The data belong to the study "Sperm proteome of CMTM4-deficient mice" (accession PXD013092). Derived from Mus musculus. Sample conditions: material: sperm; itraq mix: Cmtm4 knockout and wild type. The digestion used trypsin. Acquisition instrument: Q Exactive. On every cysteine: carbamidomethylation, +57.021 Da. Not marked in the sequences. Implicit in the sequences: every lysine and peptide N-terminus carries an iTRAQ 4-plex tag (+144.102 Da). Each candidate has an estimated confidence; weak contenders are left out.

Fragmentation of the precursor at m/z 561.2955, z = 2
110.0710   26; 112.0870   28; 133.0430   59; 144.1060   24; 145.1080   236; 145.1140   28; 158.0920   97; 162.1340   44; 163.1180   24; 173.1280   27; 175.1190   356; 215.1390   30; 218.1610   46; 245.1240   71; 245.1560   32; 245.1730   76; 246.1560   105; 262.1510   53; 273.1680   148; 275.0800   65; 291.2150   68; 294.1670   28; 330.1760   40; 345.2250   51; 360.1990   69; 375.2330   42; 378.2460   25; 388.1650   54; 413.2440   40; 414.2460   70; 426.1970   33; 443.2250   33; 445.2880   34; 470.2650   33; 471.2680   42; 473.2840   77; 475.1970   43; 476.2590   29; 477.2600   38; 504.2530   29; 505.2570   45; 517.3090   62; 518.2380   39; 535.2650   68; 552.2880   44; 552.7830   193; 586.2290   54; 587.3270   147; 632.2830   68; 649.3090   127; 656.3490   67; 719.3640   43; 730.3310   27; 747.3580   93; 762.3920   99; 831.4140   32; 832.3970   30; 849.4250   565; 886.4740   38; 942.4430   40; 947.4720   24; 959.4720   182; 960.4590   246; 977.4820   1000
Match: QSLNCLSR [near certain]
Chemical formula: C42[13C]3H80N15[15N]O15S
Mass error: -1.5 ppm
Bond coverage: 7 of 7
Residues whose order the peaks leave open: none
Annotated peaks:
- y1, 175.1190
- y2, 262.1510
- y3, 375.2330
- y4, 535.2650
- y5, 649.3090
- y6, 762.3920
- y7, 849.4250
- b1, 273.1680
- b2, 360.1990
- b3, 473.2840
- b4, 587.3270
- b5, 747.3580
- b7, 947.4720
- y1-NH3, 158.0920
- y2-NH3, 245.1240
- y4-NH3, 518.2380
- y5-NH3, 632.2830
- y7-H2O, 831.4140
- y7-NH3, 832.3970
- b5-NH3, 730.3310
- a1, 245.1730
- a3, 445.2880
- a5, 719.3640
- parent-H2O²⁺, 552.2880
- parent-NH3²⁺, 552.7830
- int NC, 275.0800
- int LNC, 388.1650
- int SLNC, 475.1970
- imm(R-NH3), 112.0870
- imm(C(cam)), 133.0430
- tag ion, 145.1080